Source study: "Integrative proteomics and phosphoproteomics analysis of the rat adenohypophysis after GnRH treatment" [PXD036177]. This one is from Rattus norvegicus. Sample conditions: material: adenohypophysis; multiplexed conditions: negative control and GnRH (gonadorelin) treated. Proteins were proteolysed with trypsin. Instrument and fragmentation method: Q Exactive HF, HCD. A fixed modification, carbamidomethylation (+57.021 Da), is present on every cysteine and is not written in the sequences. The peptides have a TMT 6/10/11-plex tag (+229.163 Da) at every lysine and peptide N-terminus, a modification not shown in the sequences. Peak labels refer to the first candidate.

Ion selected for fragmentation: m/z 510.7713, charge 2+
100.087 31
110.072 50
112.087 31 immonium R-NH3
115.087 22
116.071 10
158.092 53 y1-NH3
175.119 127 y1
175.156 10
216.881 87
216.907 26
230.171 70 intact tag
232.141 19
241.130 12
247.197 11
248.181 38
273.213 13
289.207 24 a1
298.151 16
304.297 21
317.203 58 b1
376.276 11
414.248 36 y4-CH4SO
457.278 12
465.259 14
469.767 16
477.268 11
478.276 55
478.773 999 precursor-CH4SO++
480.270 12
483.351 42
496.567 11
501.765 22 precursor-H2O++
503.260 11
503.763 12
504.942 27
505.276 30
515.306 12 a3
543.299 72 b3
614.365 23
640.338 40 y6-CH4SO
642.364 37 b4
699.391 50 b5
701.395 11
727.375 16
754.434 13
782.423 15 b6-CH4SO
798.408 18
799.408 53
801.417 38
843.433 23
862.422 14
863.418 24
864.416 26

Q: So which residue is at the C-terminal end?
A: R, arginine.

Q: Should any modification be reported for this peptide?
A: The answer is yes: oxidation on M6.

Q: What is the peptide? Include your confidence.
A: SPEVGM[Oxidation]R
Probability: 99%

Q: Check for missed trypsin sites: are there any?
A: None present.

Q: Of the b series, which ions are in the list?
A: b1, b3, b4 and b5.

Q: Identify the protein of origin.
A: Stalled ribosome sensor GCN1 (Gcn1, F1LRI5), residues 2162 to 2168 (other genes whose proteins hold it: 1).

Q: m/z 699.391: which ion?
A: What appears at m/z 699.391 is b5, namely the first 5 residues (SPEVG), charge 1+.